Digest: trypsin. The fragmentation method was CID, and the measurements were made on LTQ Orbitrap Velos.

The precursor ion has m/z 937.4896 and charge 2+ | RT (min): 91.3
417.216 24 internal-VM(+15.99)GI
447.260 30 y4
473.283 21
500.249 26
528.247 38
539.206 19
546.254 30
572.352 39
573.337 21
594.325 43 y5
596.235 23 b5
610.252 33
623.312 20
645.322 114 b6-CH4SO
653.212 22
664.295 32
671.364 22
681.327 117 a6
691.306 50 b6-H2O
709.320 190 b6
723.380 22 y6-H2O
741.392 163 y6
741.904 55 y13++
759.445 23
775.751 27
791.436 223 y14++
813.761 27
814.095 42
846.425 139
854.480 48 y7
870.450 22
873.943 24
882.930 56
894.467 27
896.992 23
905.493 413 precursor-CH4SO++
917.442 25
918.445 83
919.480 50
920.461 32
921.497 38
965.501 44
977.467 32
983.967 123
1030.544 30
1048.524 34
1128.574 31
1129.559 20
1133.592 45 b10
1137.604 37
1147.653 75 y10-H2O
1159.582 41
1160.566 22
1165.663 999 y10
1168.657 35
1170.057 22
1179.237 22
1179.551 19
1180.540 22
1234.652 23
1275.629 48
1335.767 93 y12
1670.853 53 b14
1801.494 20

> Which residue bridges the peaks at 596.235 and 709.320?
A difference of 113.085 is observed; it matches leucine or isoleucine (L/I), residue mass 113.084.

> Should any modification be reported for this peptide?
Yes, modified as follows: deamidation on Q2 and oxidation on M4.

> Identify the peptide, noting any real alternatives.
YQ(+0.98)VM(+15.99)GIPTLIFFKDGK (firm)

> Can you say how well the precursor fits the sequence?
Against the calculated m/z of 937.4921, the error is -2.6 ppm.

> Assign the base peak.
m/z 1165.663 represents y10, namely the last 10 residues (PTLIFFKDGK), charge 1+.

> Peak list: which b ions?
b5, b6, b10 and b14.